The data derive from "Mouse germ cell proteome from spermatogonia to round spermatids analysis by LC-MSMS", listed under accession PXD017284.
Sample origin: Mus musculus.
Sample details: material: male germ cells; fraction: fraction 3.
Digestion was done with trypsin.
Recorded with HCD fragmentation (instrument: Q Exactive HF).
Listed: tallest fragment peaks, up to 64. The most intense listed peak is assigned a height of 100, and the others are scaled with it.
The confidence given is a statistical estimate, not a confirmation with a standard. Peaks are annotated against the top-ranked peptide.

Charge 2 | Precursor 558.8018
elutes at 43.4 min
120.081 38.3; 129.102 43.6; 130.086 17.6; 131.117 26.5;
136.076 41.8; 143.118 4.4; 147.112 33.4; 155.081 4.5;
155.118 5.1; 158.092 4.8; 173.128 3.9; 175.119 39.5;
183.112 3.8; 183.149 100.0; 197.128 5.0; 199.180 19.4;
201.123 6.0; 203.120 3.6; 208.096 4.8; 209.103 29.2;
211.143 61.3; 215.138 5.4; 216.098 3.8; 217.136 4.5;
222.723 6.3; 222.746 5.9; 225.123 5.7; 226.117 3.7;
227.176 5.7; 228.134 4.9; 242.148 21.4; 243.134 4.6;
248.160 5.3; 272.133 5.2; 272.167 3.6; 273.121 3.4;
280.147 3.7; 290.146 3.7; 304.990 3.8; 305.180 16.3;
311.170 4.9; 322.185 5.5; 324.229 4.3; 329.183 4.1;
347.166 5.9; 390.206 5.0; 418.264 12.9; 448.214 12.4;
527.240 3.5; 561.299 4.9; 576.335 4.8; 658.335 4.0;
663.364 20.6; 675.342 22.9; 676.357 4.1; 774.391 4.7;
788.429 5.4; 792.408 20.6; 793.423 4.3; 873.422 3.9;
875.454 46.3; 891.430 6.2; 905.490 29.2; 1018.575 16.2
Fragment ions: {"158.092": "y(1)-NH3", "175.119": "y(1)", "225.123": "b(2)-NH3", "242.148": "b(2)", "272.133": "y(2)-H2O", "273.121": "y(2)-NH3", "290.146": "y(2)", "311.170": "b(3)-H2O", "329.183": "b(3)", "347.166": "y(3)", "448.214": "y(4)", "561.299": "y(5)", "675.342": "y(6)", "788.429": "y(7)", "875.454": "y(8)"}
Peptide: LQSLNLTGN(+0.98)R (secure, 99%)
Formula: C46H81N15O17 | Matched intensity: 22% | Protein: Leucine-rich repeat-containing protein 47 (Lrrc47, Q505F5) | Species: Mus musculus | Neutral mass: 1115.589 Da | Residues whose order the peaks leave open: L1-Q2